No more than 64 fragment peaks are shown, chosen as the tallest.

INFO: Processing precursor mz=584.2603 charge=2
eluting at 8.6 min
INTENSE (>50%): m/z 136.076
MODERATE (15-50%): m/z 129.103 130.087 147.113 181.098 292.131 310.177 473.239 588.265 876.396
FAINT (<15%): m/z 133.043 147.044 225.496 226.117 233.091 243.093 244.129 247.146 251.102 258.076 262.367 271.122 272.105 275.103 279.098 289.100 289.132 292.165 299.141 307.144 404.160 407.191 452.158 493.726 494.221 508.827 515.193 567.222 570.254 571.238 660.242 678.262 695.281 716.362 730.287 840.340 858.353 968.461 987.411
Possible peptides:
  YQC[Carbamidomethyl]KN[Deamidated]YYK | secure
Modifications: carbamidomethylation on C3 and deamidation on N5
Precursor error: -0.5 ppm
Taxon: Homo sapiens
Measured neutral mass: 1166.506 Da
What each peak is: y1-H2O = 129.103, y1-NH3 = 130.087, imm. C(cam) = 133.043, imm. Y = 136.076, y1 = 147.113, int KN[Deamidated] = 244.129, int N[Deamidated]Y-CO = 251.102, b2-NH3 = 275.103, int N[Deamidated]Y = 279.098, int C[Carbamidomethyl]K = 289.132, b2 = 292.131, y2-H2O = 292.165, y2 = 310.177, int C[Carbamidomethyl]KN[Deamidated] = 404.160, int KN[Deamidated]Y = 407.191, b3 = 452.158, y3 = 473.239, y7-NH3(2+) = 494.221, int C[Carbamidomethyl]KN[Deamidated]Y = 567.222, y4-H2O = 570.254, y4-NH3 = 571.238, y4 = 588.265, b5-NH3 = 678.262, b5 = 695.281, y5 = 716.362, b6-H2O = 840.340, b6 = 858.353, y6 = 876.396, y7-NH3 = 987.411

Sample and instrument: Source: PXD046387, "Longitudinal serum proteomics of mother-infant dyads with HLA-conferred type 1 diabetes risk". The sample originates from Homo sapiens. Experimental condition: material: serum; clinical group: HLA-conferred type 1 diabetes risk. Digestion enzyme: trypsin. The peptide ions were fragmented by HCD; the mass spectrometer was Q Exactive HF.